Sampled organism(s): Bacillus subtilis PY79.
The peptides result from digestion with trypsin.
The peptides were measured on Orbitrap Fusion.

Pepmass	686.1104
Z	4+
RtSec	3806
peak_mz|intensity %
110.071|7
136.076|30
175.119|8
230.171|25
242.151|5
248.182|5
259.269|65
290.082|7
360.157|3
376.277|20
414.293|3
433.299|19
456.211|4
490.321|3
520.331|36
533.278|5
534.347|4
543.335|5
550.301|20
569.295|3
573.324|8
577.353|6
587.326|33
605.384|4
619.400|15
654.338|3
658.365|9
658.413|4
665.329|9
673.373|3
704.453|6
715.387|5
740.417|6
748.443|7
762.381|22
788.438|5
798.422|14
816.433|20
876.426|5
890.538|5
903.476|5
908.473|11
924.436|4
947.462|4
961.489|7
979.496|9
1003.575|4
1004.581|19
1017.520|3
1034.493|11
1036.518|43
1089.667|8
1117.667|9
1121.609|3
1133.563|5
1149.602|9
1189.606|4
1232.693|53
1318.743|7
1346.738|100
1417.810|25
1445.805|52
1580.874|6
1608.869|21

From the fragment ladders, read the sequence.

Since the precursor at m/z 686.1104 has charge 4+, its neutral mass is 2740.412 Da.

The y-ion series, read from the C-terminus, with a start of 19.018 (water plus a proton):
y1 175.119: +156.101 = R
y? 550.301: +375.182 = a gap that this step does not resolve
y? 665.329: +115.028 = D
y? 762.381: +97.052 = P
y? 876.426: +114.045 = N
y? 947.462: +71.036 = A
y? 1034.493: +87.031 = S
y? 1133.563: +99.070 = V
Going from the last y ion to the whole peptide (MH+): 1607.86 = a gap that this step does not resolve

Start at 1.007 (a proton) and follow the b series from the N-terminus:
b? 533.278: +532.271 = a gap that this step does not resolve
b? 890.538: +357.260 = K(+229.16)
b? 1004.581: +114.043 = N
b? 1117.667: +113.086 = L/I
b? 1232.693: +115.026 = D
b? 1346.738: +114.045 = N
b? 1445.805: +99.067 = V
b? 1608.869: +163.064 = Y

That gives [532.271 Da]K(+229.16)NLDNVYVSANPD[375.182 Da]R; these steps do not settle the rest. Leu and Ile weigh the same, so both are written L.

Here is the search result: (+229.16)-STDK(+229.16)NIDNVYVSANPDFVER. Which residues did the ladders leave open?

532.271 Da is (+229.16)-STD, whose residues add up to 532.270.
375.182 Da is FVE, whose residues add up to 375.179.
Peptide mass: 2740.407 Da (calculated).

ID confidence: 99%
Marked peaks:
136.076  imm(Y)
175.119  y1
230.171  intact tag
360.157  internal PDF
533.278  b3
550.301  y4
665.329  y5
762.381  y6
876.426  y7
890.538  b4
947.462  y8
1004.581  b5
1034.493  y9
1089.667  a6
1117.667  b6
1133.563  y10
1232.693  b7
1318.743  a8
1346.738  b8
1417.810  a9
1445.805  b9
1580.874  a10
1608.869  b10